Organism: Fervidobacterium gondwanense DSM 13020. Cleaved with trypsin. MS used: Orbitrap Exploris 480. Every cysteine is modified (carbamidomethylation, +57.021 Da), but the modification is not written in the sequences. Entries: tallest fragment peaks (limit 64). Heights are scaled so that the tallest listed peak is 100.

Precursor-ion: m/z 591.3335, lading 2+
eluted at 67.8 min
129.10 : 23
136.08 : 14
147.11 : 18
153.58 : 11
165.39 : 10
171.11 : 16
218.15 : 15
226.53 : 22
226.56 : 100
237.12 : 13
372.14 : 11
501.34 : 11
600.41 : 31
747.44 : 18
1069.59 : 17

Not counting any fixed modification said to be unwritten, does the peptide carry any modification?
Yes: oxidation on M5.

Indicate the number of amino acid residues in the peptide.
Number of residues: 11.

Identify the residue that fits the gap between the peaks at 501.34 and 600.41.
That is a gap of 99.07, so it matches valine (V) (residue mass 99.07).

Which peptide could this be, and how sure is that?
* IGTYM(+15.99)VAVLAK (prob. 0.99)

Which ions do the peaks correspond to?
y6+ (600.41) | y1-H2O+ (129.10) | y7+ (747.44) | y1+ (147.11) | b2+ (171.11) | y2+ (218.15) | immonium Y (136.08) | y5+ (501.34)

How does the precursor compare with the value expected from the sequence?
Error in ppm: -0.1 (calculated m/z 591.3336).

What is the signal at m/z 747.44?
m/z 747.44 represents y7+, namely the last 7 residues (MVAVLAK), charge 1+.